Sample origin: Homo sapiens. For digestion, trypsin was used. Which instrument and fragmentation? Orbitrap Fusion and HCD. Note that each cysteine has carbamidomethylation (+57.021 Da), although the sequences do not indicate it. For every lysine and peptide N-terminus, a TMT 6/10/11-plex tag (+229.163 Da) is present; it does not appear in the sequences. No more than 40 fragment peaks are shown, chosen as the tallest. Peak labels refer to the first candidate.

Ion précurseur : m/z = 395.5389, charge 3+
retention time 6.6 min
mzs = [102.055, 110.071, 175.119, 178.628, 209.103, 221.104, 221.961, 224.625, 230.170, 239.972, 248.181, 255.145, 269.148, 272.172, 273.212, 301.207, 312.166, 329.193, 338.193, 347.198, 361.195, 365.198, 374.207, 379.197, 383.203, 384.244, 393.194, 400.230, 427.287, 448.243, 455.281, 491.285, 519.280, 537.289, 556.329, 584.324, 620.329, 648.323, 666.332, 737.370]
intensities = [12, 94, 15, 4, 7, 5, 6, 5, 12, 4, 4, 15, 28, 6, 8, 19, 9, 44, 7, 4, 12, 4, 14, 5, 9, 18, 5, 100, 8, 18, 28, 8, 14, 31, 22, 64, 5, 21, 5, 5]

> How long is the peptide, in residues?
Peptide length = 9 residues.

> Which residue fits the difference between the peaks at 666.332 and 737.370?
Spacing 71.038 -> alanine (A), residue mass 71.037.

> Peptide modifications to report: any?
Yes, list oxidation on M2.

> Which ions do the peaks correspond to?
E immonium (102.055); H immonium (110.071); y1 (175.119); int. HA (209.103); whole tag (230.170); y2-NH3 (255.145); y5++ (269.148); y2 (272.172); a1 (273.212); b1 (301.207); y3-NH3 (312.166); y3 (329.193); prec-CH4SO+++ (374.207); y4-NH3 (383.203); b2-CH4SO (384.244); b5++ (393.194); y4 (400.230); b2 (448.243); b3-CH4SO (455.281); a3 (491.285); b3 (519.280); y5 (537.289); b4-CH4SO (584.324); a4 (620.329); b4 (648.323); y6 (666.332); y7 (737.370)

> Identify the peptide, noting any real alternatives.
  AM[Oxidation]AEHAGPR [99%]